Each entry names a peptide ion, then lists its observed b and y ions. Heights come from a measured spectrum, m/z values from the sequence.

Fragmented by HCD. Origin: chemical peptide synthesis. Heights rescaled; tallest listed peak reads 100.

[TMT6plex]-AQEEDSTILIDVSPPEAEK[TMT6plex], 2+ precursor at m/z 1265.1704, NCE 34
-----
	899.504(100%) (y6)
	986.536(42%) (y7)
	1216.626(35%) (b9)
	802.378(28%) (b5)
	1103.542(28%) (b8)
	1200.631(27%) (y9)
	1444.737(26%) (b11)
	1085.604(24%) (y8)
	376.276(23%) (y1)
	1329.710(22%) (b10)
	990.458(17%) (b7)
	1426.799(16%) (y11)
	576.355(14%) (y3)
	1313.715(13%) (y10)
	1543.805(10%) (b12)
	1630.837(10%) (b13)
	687.351(9%) (b4)
	301.207(8%) (b1)
	505.318(7%) (y2)
	558.308(7%) (b3)
	429.266(6%) (b2)
	889.410(6%) (b6)
-----

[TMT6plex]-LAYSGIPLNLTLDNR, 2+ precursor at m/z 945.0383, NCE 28
-----
	834.492(100%) (b6)
	289.162(99%) (y2)
	1055.584(90%) (y9)
	343.254(43%) (b1)
	414.291(43%) (b2)
	577.355(31%) (b3)
	1312.722(30%) (y12)
	721.408(26%) (b5)
	664.387(23%) (b4)
	1600.915(23%) (b13)
	1225.690(21%) (y11)
	1546.822(21%) (y14)
	175.119(9%) (y1)
	845.448(8%) (y7)
	1044.629(8%) (b8)
	1168.668(8%) (y10)
	404.189(6%) (y3)
	1271.756(6%) (b10)
	517.273(5%) (y4)
	618.321(4%) (y5)
	731.405(4%) (y6)
	1158.672(4%) (b9)
	1372.804(4%) (b11)
	1714.958(4%) (b14)
-----

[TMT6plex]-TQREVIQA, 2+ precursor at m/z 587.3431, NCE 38
-----
	542.819(100%) (b7 2+)
	372.714(54%) (b4 2+)
	478.790(51%) (b6 2+)
	422.248(43%) (b5 2+)
	843.468(31%) (y7)
	956.573(26%) (b6)
	218.114(20%) (y2)
	459.276(13%) (b2)
	331.218(5%) (b1)
-----

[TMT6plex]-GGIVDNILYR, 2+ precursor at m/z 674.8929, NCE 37
-----
	785.435(100%) (b6)
	678.393(95%) (y5)
	175.119(79%) (y1)
	671.393(77%) (b5)
	898.520(45%) (b7)
	457.297(32%) (b3)
	556.366(22%) (b4)
	344.213(17%) (b2)
	1011.604(17%) (b8)
	338.182(12%) (y2)
	892.489(11%) (y7)
	287.192(10%) (b1)
	793.420(9%) (y6)
	1062.594(9%) (y9)
	451.266(8%) (y3)
	564.350(6%) (y4)
	1005.573(4%) (y8)
-----

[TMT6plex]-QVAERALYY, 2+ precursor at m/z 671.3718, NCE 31
-----
	580.835(100%) (b8 2+)
	984.515(56%) (y8)
	358.229(52%) (b1)
	499.303(52%) (b7 2+)
	407.243(41%) (b5 2+)
	345.145(35%) (y2)
	885.446(31%) (y7)
	685.367(29%) (y5)
	457.297(25%) (b2)
	528.334(24%) (b3)
	442.761(17%) (b6 2+)
	182.081(11%) (y1)
	997.599(11%) (b7)
	814.409(8%) (y6)
	884.515(3%) (b6)
	1160.662(3%) (b8)
	813.478(2%) (b5)
	458.229(1%) (y3)
-----

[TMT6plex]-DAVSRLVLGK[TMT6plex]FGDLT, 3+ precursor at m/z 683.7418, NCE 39
-----
	515.303(100%) (b3)
	345.197(90%) (b1)
	379.722(90%) (b5 2+)
	416.234(53%) (b2)
	853.014(42%) (y14 2+)
	966.546(32%) (y7)
	602.335(26%) (b4)
	1079.630(26%) (y8)
	485.798(16%) (b7 2+)
	542.340(16%) (b8 2+)
	120.066(11%) (y1)
	233.150(11%) (y2)
	436.264(11%) (b6 2+)
	758.436(11%) (b5)
	909.524(11%) (y6)
	1178.698(11%) (y9)
	1291.782(11%) (y10)
	570.851(5%) (b9 2+)
	767.961(5%) (y12 2+)
	817.496(5%) (y13 2+)
	909.038(5%) (b13 2+)
	970.588(5%) (b7)
	1140.694(5%) (b9)
-----

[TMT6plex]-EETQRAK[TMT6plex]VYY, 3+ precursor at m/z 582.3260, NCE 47
-----
	488.255(100%) (b2)
	359.213(84%) (b1)
	589.303(72%) (b3)
	944.500(57%) (b6)
	717.362(48%) (b4)
	872.508(21%) (y5)
	182.081(18%) (y1)
	345.145(18%) (y2)
	437.235(18%) (b5 2+)
	801.471(13%) (y4)
-----

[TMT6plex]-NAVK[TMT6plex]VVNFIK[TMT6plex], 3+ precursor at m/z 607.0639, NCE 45
-----
	376.276(100%) (y1)
	415.250(86%) (b2)
	436.292(69%) (b4 2+)
	514.319(69%) (b3)
	344.213(67%) (b1)
	592.382(53%) (b7 2+)
	750.471(42%) (y4)
	485.826(39%) (b5 2+)
	489.360(39%) (y2)
	636.428(33%) (y3)
	535.360(26%) (b6 2+)
	849.540(24%) (y5)
	871.577(18%) (b4)
	948.608(18%) (y6)
	665.916(10%) (b8 2+)
	970.645(6%) (b5)
	1069.713(6%) (b6)
	653.437(5%) (y7 2+)
	702.971(4%) (y8 2+)
	738.489(4%) (y9 2+)
	1183.756(4%) (b7)
-----

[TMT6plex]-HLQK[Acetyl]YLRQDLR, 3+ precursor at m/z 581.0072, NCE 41
-----
	288.203(100%) (y2)
	175.119(47%) (y1)
	367.229(29%) (b1)
	727.409(18%) (b9 2+)
	389.742(11%) (b4 2+)
	480.313(11%) (b2)
	608.372(11%) (b3)
	778.477(5%) (b4)
	304.690(4%) (b3 2+)
	531.289(4%) (y4)
	605.867(3%) (b7 2+)
	669.896(3%) (b8 2+)
	783.951(3%) (b10 2+)
	941.541(3%) (b5)
	184.118(2%) (b1 2+)
	403.230(2%) (y3)
	567.325(2%) (y8 2+)
	687.896(2%) (y10 2+)
-----